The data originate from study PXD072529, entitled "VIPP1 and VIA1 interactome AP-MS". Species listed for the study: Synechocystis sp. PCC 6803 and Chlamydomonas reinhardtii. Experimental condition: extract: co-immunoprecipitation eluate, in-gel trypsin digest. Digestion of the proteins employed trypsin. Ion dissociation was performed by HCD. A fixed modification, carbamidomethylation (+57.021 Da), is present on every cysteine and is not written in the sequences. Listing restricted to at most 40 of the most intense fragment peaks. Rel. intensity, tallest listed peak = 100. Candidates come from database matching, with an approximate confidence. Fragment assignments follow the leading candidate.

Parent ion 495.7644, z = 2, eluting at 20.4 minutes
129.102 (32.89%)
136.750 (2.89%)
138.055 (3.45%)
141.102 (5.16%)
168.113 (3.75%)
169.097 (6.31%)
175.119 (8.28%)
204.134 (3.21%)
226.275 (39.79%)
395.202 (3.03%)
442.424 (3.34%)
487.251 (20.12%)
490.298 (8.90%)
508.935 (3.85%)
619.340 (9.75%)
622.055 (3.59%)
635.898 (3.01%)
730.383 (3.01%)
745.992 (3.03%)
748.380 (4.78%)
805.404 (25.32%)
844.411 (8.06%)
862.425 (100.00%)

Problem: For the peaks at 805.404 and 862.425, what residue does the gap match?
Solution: A residue mass of 57.021, that of glycine (G), matches the observed gap of 57.021.

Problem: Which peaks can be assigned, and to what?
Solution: 175.119 y1 +R | 490.298 y4 +TLT | 619.340 y5 +E | 748.380 y6 +E | 805.404 y7 +G | 862.425 y8 +G | 844.411 y8-H2O | 168.113 b2-H2O | 169.097 b2-NH3 | 487.251 parent-NH3^2

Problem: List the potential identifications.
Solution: KGGEETLTR - 0.99

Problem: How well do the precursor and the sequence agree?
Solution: The error is +0.1 ppm, given a calculated m/z of 495.7644.

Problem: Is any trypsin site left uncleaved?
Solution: Yes, 1: after K1.